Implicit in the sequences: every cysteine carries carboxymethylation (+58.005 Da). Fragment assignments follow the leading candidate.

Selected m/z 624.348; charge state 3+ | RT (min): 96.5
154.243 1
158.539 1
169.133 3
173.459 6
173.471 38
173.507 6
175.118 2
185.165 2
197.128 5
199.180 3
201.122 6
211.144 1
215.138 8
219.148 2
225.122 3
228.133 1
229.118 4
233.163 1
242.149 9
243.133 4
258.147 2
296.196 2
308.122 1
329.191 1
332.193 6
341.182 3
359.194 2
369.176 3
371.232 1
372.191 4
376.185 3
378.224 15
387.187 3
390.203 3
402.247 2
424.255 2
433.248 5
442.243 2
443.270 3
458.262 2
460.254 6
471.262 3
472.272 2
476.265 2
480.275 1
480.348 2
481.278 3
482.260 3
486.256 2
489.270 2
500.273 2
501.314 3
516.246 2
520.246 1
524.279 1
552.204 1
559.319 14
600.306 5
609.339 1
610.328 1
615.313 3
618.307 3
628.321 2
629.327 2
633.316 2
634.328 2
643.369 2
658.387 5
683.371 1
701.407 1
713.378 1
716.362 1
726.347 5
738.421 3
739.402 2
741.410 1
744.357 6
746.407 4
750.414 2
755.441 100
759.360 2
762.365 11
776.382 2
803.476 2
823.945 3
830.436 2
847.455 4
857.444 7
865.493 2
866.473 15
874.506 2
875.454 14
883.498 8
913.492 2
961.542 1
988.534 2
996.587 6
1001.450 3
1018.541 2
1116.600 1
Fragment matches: PV-CO internal 169.13, PV internal 197.13, VE-CO internal 201.12, a2 215.14, b2-H2O 225.12, VQ internal 228.13, VE internal 229.12, LQ internal 242.15, b2 243.13, y2-NH3 258.15, PVV internal 296.20, y3 332.19, SGIL internal 371.23, b3-H2O 372.19, FVE internal 376.19, y7 2+ 378.22, ESGI internal 387.19, b3 390.20, QPVV internal 424.26, y4-H2O 442.24, y4 460.25, b4-H2O 471.26, PVVQG internal 481.28, b4 489.27, y5 559.32, b5-H2O 600.31, PVVQGQ internal 609.34, b5 618.31, y6 658.39, y13-NH3 2+ 683.37, y7-NH3 738.42, b7-H2O 744.36, y7 755.44, b7 762.37, a8 847.46, b8-H2O 857.44, y8-NH3 866.47, b8 875.45, y8 883.50, b9 988.53, y9 996.59, b10 1116.60
Sequences that fit:
1. ELFVESGILQPVVQGQK	very strong, 99%
PTMs: none; Monoisotopic mass: 1870.0200 Da; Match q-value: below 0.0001; Residues whose order the peaks leave open: E1-L2, S6-G7, G15-K17

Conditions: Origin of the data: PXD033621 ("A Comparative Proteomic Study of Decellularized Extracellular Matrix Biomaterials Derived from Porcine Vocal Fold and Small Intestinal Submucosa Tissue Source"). The sample under study is from Sus scrofa. Protein cleavage by trypsin. The experiment used Orbitrap Fusion as its mass spectrometer.